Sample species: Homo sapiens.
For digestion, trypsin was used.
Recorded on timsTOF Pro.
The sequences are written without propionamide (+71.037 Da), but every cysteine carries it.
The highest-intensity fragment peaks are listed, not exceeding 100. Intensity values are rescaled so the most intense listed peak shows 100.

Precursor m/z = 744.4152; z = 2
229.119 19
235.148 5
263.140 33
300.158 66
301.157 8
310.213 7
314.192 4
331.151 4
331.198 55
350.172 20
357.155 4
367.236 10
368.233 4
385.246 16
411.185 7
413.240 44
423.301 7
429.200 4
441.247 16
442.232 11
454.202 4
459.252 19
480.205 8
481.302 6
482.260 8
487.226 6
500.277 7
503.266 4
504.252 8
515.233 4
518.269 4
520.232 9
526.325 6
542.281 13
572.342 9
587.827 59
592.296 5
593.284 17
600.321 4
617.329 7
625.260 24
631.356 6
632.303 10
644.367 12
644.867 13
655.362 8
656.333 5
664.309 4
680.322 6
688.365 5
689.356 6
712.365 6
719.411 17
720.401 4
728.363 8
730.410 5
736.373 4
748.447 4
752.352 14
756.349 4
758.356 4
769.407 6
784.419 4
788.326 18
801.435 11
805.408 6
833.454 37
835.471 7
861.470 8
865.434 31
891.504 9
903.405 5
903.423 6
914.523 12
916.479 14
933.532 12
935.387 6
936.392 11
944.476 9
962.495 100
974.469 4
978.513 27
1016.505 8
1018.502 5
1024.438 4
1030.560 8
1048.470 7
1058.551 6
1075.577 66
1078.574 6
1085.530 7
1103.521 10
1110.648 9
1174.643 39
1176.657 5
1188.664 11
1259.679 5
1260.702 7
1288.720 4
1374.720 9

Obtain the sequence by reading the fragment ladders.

The uncharged mass of the precursor at m/z 744.4152 (2+) is 1486.816 Da.

y series, C-terminal residue first, counted from water plus a proton (19.018):
y? 331.198: +312.180 = residues left unassigned
y? 459.252: +128.054 = Q
y? 572.342: +113.090 = L/I
y? 719.411: +147.069 = F
y? 833.454: +114.043 = N
y? 962.495: +129.041 = E
y? 1075.577: +113.082 = L/I
y? 1188.664: +113.087 = L/I
y? 1374.720: +186.056 = perhaps A + D, or E + G (order unknown)
Going from the last y ion to the whole peptide (MH+): 113.10 = L/I

b series from the N-terminal end, starting value H+ (1.007):
b2 229.119: +228.112 = perhaps D + L/I, or E + V, or M + P (order unknown)
b3 300.158: +71.039 = A
b4 413.240: +113.082 = L/I
b5 526.325: +113.085 = L/I
b6 655.362: +129.037 = E
b7 769.407: +114.045 = N
b8 916.479: +147.072 = F

Given the precursor mass, the b ion at 229.119 and the y ion at 1374.720 break bonds that are 115.01 apart: D

Combined: LDALLENFLQ(312.180 Da). These steps give only the mass of each gap. Each L may be isoleucine.

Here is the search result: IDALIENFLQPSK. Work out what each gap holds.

312.180 Da is PSK, whose residues add up to 312.180.
Whole peptide: calculated 1486.803 Da, measured 1486.816.

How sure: 0.99
Marked peaks: b2 at 229.119, b3 at 300.158, y3 at 331.198, a4 at 385.246, b4 at 413.240, y4-H2O at 441.247, y4-NH3 at 442.232, y4 at 459.252, internal NFLQ at 503.266, b5 at 526.325, y5 at 572.342, b6 at 655.362, y6 at 719.411, b7 at 769.407, y7 at 833.454, b8 at 916.479, y8-H2O at 944.476, y8 at 962.495, y9-NH3 at 1058.551, y9 at 1075.577, y10 at 1188.664, y12 at 1374.720